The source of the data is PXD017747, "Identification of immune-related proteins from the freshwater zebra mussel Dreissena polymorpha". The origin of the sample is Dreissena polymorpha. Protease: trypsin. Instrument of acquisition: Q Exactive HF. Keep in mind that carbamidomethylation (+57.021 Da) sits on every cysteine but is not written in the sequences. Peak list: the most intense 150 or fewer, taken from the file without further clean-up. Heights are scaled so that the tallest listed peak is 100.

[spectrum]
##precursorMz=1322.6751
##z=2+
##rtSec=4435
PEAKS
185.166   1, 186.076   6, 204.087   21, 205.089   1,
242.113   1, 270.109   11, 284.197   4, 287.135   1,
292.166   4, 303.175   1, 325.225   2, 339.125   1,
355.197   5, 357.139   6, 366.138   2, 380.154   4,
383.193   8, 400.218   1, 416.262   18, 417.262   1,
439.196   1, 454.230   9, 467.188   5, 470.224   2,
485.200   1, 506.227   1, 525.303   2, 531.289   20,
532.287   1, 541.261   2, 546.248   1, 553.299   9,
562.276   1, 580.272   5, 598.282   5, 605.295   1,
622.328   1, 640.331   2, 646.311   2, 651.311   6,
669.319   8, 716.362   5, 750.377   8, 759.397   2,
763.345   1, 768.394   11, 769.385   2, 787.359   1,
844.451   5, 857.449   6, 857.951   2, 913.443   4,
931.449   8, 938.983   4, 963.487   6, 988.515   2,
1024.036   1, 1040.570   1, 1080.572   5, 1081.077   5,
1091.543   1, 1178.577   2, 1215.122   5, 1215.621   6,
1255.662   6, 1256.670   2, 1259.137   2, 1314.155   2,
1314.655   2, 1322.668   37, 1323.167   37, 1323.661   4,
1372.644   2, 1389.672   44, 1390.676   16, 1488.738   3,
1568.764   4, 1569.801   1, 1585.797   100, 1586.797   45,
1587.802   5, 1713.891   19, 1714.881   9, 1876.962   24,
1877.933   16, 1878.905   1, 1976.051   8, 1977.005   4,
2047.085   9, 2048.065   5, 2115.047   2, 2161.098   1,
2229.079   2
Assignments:
y_2: 303.175
y_3: 416.262
y_4: 531.289
y_5: 646.311
y_6: 759.397
y_8: 963.487
y_9: 1091.543
y_10: 1178.577
y_12: 1389.672
y_13: 1488.738
y_14: 1585.797
y_15: 1713.891
y_15(2+): 857.449
y_16: 1876.962
y_16(2+): 938.983
y_17(2+): 988.515
y_18: 2047.085
y_18(2+): 1024.036
y_19(2+): 1080.572
y_22(2+): 1215.122
b_6: 485.200
b_7: 598.282
b_8: 669.319
b_9: 768.394
b_10: 931.449
b_13: 1255.662
b_22: 2229.079
y_12-NH3: 1372.644
y_14-NH3: 1568.764
b_6-H2O: 467.188
b_7-H2O: 580.272
b_8-H2O: 651.311
b_9-H2O: 750.377
b_10-H2O: 913.443
p-NH3(2+): 1314.155
p(2+): 1322.668
internal SPG: 242.113
internal PGD: 270.109
internal IAV: 284.197
internal YK: 292.166
internal KPV: 325.225
internal SPGD: 357.139
internal PGDI: 383.193
internal PGDIA: 454.230
internal PGDIAV: 553.299
y_3 iso1: 417.262
y_4 iso1: 532.287
y_15(2+) iso1: 857.951
y_19(2+) iso1: 1081.077
y_22(2+) iso1: 1215.621
b_13 iso1: 1256.670
p-NH3(2+) iso1: 1314.655
p(2+) iso1: 1323.167
p(2+) iso2: 1323.661
y_12 iso1: 1390.676
y_14 iso1: 1586.797
y_14 iso2: 1587.802
y_15 iso1: 1714.881
First choice: GASPGDIAVYKPVPNSQGFLDDLQR - 0.99
Modifications: none; Formula: C117H182N32O38; Bonds covered: 17 of 24; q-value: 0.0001; Protein match: Vitellogenin domain-containing protein (DPMN_192633, A0A9D4BFA6); Position in protein: 104-128; Organism: Dreissena polymorpha; Order taken from the database: G1-S3, P4-D6, P14-N15, G18-F19, Q24-R25